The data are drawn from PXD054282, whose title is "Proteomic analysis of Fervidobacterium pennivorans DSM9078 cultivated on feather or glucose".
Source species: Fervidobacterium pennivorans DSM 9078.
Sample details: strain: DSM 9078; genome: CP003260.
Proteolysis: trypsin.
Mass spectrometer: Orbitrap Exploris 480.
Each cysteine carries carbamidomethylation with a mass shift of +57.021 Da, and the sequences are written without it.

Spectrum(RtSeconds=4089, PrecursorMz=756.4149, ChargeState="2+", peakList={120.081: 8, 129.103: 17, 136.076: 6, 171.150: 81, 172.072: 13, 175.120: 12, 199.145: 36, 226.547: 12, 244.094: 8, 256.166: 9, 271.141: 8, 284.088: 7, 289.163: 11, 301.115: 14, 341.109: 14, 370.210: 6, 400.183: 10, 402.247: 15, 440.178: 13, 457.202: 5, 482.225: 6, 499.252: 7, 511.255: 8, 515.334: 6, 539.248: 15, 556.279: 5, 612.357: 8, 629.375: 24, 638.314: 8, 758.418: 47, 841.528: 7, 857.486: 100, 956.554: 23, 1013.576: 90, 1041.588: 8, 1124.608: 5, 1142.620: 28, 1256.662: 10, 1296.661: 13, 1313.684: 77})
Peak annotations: y1 (175.12), y2 (289.16), y3 (402.25), y4 (515.33), y5 (629.38), y6 (758.42), y7 (857.49), y8 (956.55), y9 (1013.58), y10 (1142.62), y11 (1256.66), y12 (1313.68), b2 (199.15), b3 (256.17), b4 (370.21), b5 (499.25), b6 (556.28), y10-H2O (1124.61), y12-NH3 (1296.66), b5-NH3 (482.23), b6-NH3 (539.25), b7-NH3 (638.31), a2 (171.15), internal GN (172.07), internal NE (244.09), internal VGN (271.14), internal GNE (301.12), internal VGNE (400.18)
Candidate peptides: {"VVGNEGVVENILNR": 0.99}
Modifications: none | Chemical formula: C64H110N20O22 | Bonds covered: 12 of 13 | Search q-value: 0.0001 | From protein: Small ribosomal subunit biogenesis GTPase RsgA (rsgA, H9UEP7) | Location: 55-68 | Neutral mass: 1510.815 Da